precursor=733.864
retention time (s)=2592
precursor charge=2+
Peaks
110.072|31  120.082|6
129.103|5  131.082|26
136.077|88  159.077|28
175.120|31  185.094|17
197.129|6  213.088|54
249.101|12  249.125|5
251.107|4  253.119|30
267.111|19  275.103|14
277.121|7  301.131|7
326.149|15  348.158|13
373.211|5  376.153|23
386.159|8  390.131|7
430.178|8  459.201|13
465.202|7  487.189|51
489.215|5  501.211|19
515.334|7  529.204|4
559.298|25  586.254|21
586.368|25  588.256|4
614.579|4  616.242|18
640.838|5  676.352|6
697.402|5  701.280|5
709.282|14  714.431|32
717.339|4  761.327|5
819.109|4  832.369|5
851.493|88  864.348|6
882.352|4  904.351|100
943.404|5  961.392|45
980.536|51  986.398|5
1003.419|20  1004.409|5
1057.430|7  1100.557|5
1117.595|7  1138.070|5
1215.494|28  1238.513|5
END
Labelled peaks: {"immonium Y": 136.08, "y7": 851.49, "y8": 980.54, "y6": 714.43, "y1": 175.12, "immonium H": 110.07, "a2": 159.08, "y5": 586.37, "y9^2": 559.30, "internal-HE": 267.11, "internal-AYHE": 501.21, "b5": 616.24, "internal-HE-H2O": 249.10, "internal-YHE": 430.18, "y9": 1117.60, "internal-YH": 301.13, "y4": 515.33, "y11^2": 676.35, "y10^2": 640.84, "y6-NH3": 697.40}
Call: DAYHEHQANLLR (secure)
PTMs: none
Monoisotopic mass: 1465.7062 Da
Bonds covered: 9 of 11
Protein's organism: Homo sapiens
Order taken from the database: N9-L11

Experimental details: Taxonomy: Homo sapiens. Ion dissociation was performed by HCD.